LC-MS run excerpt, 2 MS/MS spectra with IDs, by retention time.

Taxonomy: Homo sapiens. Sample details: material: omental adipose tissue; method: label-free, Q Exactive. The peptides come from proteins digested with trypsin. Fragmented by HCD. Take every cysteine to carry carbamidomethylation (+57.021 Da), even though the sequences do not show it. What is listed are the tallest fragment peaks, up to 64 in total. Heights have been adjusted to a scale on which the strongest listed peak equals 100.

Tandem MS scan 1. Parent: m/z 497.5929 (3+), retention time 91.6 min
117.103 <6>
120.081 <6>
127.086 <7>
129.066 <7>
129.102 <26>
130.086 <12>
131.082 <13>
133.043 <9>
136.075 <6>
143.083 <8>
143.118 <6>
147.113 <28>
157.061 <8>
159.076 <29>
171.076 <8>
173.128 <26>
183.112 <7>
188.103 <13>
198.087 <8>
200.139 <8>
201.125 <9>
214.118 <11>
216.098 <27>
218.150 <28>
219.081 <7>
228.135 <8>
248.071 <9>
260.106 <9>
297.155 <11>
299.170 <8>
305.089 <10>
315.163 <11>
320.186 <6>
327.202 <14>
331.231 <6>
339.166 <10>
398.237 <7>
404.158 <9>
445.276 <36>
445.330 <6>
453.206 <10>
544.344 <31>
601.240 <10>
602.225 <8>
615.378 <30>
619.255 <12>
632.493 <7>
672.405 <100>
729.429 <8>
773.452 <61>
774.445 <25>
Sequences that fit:
1. NTVCSGVTGAVNLAK	very strong
Monoisotopic mass: 1489.7559 Da
Organism: Homo sapiens
Observed mass: 1489.757 Da
Order not shown by the fragments: N1-T2, C4-G6
What each peak is:
  147.113 y1+
  218.150 y2+
  331.231 y3+
  445.276 y4+
  544.344 y5+
  615.378 y6+
  672.405 y7+
  773.452 y8+
  216.098 b2+
  315.163 b3+
  619.255 b6+
  129.102 y1-H2O+
  130.086 y1-NH3+
  200.139 y2-H2O+
  201.125 y2-NH3+
  198.087 b2-H2O+
  297.155 b3-H2O+
  601.240 b6-H2O+
  602.225 b6-NH3+
  188.103 a2+
  129.066 int GA
  131.082 int TG-CO
  159.076 int TG
  214.118 int VN
  228.135 int NL
  248.071 int CS
  260.106 int VC
  299.170 int NLA
  305.089 int CSG
  327.202 int VNL
  398.237 int AVNL
  404.158 int VCSG
  133.043 immonium C(cam)

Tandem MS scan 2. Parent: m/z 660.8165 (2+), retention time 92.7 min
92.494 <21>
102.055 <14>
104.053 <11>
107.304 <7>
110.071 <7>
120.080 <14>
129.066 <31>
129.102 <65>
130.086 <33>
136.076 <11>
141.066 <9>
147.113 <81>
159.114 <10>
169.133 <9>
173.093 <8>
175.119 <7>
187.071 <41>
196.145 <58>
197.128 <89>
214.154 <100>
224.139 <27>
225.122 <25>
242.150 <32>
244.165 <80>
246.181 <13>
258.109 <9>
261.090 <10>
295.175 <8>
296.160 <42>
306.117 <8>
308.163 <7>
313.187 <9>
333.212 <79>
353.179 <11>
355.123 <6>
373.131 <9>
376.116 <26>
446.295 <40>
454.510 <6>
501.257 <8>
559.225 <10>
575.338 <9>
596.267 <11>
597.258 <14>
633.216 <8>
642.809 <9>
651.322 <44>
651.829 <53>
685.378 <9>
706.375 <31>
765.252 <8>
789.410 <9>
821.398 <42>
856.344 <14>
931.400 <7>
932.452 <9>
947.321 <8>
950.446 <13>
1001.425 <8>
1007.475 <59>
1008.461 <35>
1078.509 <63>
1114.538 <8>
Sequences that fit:
1. QLAGEDMEISVK isolated at M+1	strong
Monoisotopic mass: 1318.6439 Da
Organism: Homo sapiens
Observed mass: 1319.618 Da (M+1 peak)
Order not shown by the fragments: Q1-L2
What each peak is:
  147.113 y1+
  246.181 y2+
  333.212 y3+
  446.295 y4+
  575.338 y5+
  706.375 y6+
  821.398 y7+
  950.446 y8+
  1007.475 y9+
  1078.509 y10+
  242.150 b2+
  313.187 b3+
  129.102 y1-H2O+
  130.086 y1-NH3+
  224.139 b2-H2O+
  225.122 b2-NH3+
  295.175 b3-H2O+
  296.160 b3-NH3+
  353.179 b4-NH3+
  596.267 b6-H2O+
  597.258 b6-NH3+
  856.344 b8-H2O+
  214.154 a2+
  651.322 parent-H2O++
  129.066 int AG
  187.071 int GE
  258.109 int AGE
  261.090 int ME
  373.131 int AGED
  376.116 int EDM
  102.055 immonium E
  104.053 immonium M
  651.829 parent-H2O++ iso1